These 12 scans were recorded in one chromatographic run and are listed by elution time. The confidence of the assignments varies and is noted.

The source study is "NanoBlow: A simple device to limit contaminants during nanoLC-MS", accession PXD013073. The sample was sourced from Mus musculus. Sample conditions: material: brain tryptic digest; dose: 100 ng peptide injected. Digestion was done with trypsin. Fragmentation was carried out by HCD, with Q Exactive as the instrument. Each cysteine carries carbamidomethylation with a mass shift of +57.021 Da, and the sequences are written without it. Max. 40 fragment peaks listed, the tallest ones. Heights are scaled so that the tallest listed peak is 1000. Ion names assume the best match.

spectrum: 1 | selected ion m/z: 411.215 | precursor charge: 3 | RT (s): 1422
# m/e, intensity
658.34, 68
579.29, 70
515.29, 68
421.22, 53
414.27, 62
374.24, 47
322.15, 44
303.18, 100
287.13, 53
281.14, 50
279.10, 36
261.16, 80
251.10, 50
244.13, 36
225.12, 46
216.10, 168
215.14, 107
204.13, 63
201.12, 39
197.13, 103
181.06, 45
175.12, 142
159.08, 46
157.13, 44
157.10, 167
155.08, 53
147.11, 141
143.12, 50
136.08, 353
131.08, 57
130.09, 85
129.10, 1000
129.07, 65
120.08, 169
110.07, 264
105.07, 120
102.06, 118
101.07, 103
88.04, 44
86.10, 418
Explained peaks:
  147.11 y1 +K
  204.13 y2 +G
  261.16 y3 +G
  131.08 y3 2+
  129.10 y1-H2O
  130.09 y1-NH3
  244.13 y3-NH3
  102.06 E immonium
Leading candidate: KGEAERGGAGGGGK with an M+1 precursor (60%) or SAQRERDELK (5%)
The fragments do not clearly separate these candidates.

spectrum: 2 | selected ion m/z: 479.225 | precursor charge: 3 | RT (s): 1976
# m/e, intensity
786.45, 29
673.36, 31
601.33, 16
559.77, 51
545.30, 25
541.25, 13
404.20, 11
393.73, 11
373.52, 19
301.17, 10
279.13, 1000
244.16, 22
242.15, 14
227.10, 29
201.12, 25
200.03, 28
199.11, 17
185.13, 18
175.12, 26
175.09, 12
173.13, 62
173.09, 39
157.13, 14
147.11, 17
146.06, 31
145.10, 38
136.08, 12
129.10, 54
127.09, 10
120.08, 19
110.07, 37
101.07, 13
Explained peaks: -
Leading candidate: unassigned

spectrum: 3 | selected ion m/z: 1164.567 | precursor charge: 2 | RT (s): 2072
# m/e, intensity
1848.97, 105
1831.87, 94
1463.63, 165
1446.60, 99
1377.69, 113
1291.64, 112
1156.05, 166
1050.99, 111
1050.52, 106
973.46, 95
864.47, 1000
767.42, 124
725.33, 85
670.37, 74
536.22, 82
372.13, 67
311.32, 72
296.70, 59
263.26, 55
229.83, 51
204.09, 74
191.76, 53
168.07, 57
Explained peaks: -
Leading candidate: no reliable match

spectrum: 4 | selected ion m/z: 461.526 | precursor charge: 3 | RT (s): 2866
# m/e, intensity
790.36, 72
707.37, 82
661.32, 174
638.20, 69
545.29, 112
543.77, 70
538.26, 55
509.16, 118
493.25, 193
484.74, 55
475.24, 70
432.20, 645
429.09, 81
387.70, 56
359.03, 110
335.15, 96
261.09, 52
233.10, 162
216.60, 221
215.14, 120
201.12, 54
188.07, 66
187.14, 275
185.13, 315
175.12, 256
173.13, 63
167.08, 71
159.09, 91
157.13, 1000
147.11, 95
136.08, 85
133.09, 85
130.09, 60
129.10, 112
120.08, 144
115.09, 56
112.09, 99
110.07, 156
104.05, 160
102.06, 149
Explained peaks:
  175.12 y1 +R
  335.15 y2 +C
  432.20 y3 +P
  216.60 y3 2+
  545.29 y4 +L
  185.13 b2 +AL
  509.16 b5 +VGD[Cation:Fe]
  638.20 b6 +E
  157.13 a2
  102.06 E immonium
  112.09 R-NH3 immonium
Leading candidate: ALVGDEAELPCR with an iron(III) ion in place of three protons (+52.911 Da) (unlocalised) (90%)

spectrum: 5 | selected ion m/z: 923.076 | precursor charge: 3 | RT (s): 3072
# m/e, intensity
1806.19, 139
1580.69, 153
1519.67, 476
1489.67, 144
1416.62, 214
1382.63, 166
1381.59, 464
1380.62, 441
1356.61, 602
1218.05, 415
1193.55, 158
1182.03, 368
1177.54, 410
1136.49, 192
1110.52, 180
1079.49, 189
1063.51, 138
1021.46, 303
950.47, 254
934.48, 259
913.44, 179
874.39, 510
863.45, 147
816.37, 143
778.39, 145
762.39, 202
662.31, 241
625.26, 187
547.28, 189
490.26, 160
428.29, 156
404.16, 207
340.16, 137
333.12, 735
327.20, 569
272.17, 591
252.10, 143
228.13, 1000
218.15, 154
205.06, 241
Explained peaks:
  218.15 y2 +AK
  547.28 y5 +SQN
  662.31 y6 +D
  874.39 y8 +PD
  1021.46 y9 +F
  1136.49 y10 +D
  1182.03 y22 2+
  205.06 b2 +M[Oxidation]G
  333.12 b3 +Q
  404.16 b4 +A
  340.16 b4-CH4SO
Leading candidate: M[Oxidation]GQAGSTISNSHAQPFDFPDDSQNAK with an M+1 precursor (40%) or M[Oxidation]GQAGSTISNSHAQ[Deamidated]PFDFPDDSQNAK (35%) or M[Oxidation]GQAGSTISN[Deamidated]SHAQPFDFPDDSQNAK (5%)

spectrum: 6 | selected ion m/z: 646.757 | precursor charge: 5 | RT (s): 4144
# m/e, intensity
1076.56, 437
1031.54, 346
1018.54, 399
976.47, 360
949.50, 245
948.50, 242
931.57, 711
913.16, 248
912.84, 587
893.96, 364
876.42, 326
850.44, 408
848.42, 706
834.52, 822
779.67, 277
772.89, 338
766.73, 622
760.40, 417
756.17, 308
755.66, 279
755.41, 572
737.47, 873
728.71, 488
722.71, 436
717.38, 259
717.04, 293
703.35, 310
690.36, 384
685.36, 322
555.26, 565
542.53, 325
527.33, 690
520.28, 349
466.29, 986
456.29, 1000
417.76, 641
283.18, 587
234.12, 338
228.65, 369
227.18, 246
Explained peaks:
  456.29 y4
  228.65 y4 2+
  527.33 y5 +A
  737.47 y7 +PI
  834.52 y8 +P
  417.76 y8 2+
  931.57 y9 +P
  466.29 y9 2+
  283.18 PGK internal
Leading candidate: LPPGKPGVGDVSRPFSPPIHSSSPPPIAPLAR with an M+2 precursor (60%)

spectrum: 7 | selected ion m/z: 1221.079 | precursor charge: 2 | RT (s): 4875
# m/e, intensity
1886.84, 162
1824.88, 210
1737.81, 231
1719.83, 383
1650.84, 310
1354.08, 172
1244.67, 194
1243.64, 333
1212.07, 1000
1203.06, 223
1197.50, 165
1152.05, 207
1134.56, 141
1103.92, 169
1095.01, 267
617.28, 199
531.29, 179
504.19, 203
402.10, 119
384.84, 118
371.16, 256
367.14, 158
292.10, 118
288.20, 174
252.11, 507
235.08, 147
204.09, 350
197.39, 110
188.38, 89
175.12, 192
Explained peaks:
  175.12 y1 +R
  288.20 y2 +L
  531.29 y4 +NE
  1243.64 y10
  1095.01 y18 2+
  1152.05 y19 2+ +N
  252.11 b2 +HN
  504.19 b4 +HD
  617.28 b5 +L
  1197.50 b10
  1719.83 y14-NH3
  235.08 b2-NH3
  371.16 b3-H2O
  1212.07 parent-NH3 2+
  367.14 NHD internal
Leading candidate: HNHDLSSYQDTIQQLENELR with an M+1 precursor (30%) or HNHDLSSYQDTIQ[Deamidated]QLENELR (30%) or HNHDLSSYQDTIQQ[Deamidated]LENELR (25%)

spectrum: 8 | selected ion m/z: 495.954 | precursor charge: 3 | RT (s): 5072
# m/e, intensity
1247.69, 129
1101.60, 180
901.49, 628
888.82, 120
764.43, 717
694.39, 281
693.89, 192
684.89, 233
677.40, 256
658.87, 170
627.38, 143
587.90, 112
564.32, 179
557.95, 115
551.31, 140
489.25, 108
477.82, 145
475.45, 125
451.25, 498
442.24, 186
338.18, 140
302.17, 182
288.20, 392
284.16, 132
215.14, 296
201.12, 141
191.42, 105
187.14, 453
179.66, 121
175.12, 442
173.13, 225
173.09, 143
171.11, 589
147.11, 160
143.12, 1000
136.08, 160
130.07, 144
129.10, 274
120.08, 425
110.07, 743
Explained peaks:
  175.12 y1 +R
  288.20 y2 +L
  564.32 y4 +FE
  677.40 y5 +L
  764.43 y6 +S
  901.49 y7 +H
  451.25 y7 2+
  1101.60 y9 +SL
  551.31 y9 2+
  693.89 y12 2+ +ATL
  171.11 b2 +VA
  442.24 y7-H2O 2+
  684.89 y12-H2O 2+
  143.12 a2
  173.09 AT internal
  173.13 LS-CO internal
  187.14 TL-CO internal
  201.12 LS internal
  215.14 TL internal
  284.16 TLS-H2O internal
  302.17 TLS internal
  338.18 SLH internal
  110.07 H immonium
  120.08 F immonium
Leading candidate: VATLSLHSLFELR (99%)
Backbone bonds with an ion: 9 of 12
Residues the ladder does not order: T3-L4, S5-L6, F10-E11

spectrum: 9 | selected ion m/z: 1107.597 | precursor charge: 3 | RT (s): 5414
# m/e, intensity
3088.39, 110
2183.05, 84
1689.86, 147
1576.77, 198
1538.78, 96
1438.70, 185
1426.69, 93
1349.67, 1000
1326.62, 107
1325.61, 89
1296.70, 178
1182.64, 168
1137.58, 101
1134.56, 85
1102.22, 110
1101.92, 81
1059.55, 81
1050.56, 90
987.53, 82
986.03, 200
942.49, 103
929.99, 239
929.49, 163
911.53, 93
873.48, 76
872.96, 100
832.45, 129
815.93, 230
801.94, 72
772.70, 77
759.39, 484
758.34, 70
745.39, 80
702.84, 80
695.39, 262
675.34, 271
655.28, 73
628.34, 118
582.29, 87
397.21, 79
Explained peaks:
  1050.56 y9
  1349.67 y12 +EGI
  675.34 y12 2+
  872.96 b15 2+
  929.49 b16 2+ +L
  986.03 b17 2+ +L
  929.99 b16 2+ iso1
Leading candidate: VAQTEFDRQAEVTRLLLEGISSTHVNHLR with an M+1 precursor (50%) or VAQTEFDRQAEVTRLLLEGISSTHVN[Deamidated]HLR (10%)
A deamidated peptide is hard to tell from a heavier isotope of the unmodified one.

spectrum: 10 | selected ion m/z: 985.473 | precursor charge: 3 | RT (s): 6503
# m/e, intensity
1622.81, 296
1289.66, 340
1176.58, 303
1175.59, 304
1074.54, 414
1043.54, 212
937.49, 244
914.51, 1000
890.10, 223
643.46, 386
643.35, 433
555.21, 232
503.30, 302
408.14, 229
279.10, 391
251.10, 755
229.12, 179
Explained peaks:
  503.30 y5
  914.51 y9
  1074.54 y10 +C
  1175.59 y11 +T
  279.10 b2 +N[Deamidated]Y
  408.14 b3 +E
  555.21 b4 +F
  251.10 a2
Leading candidate: N[Deamidated]YEFMWNPHLGYILTCPSNLGTGLR (90%)
Backbone bonds with an ion: 7 of 24
Residues the ladder does not order: N1-Y2, M5-L14, P17-L20, G21-R25

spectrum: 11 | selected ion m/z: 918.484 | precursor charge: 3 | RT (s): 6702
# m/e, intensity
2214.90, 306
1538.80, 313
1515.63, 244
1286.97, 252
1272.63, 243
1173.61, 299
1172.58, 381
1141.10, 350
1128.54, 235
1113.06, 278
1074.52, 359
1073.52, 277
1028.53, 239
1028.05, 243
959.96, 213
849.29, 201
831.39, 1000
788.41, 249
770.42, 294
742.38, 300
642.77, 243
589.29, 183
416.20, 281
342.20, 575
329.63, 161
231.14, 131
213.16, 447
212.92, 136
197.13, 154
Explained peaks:
  831.39 y7
  416.20 y7 2+
  1073.52 y9 +EI
  1172.58 y10 +V
  1538.80 y14
  1028.53 y19 2+
  1141.10 y22 2+ +GPA
  213.16 b2 +LV
  342.20 b3 +E
  1272.63 b13
  197.13 PV internal
  1074.52 y9 iso1
Leading candidate: LVEMGPAGAQ[Deamidated]FLGPVIVEIPHFGSMR (40%) or LVEMGPAGAQFLGPVIVEIPHFGSMR with an M+1 precursor (40%)
A deamidated peptide is hard to tell from a heavier isotope of the unmodified one.

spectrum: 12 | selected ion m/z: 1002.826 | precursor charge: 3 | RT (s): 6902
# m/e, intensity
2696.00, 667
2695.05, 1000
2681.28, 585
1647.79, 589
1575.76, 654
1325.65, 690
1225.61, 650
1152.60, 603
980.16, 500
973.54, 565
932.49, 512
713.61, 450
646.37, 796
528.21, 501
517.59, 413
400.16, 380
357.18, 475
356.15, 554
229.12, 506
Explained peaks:
  932.49 y8
  1647.79 y15
  1225.61 y22 2+
  1325.65 y24 2+ +AE
  229.12 b2 +VE
  357.18 b3 +Q
Leading candidate: VEQAEFSELNLVAHADGTYAVDMQ[Deamidated]VLR (25%) or VEQAEFSELN[Deamidated]LVAHADGTYAVDMQVLR (10%)
The fragments leave the site open.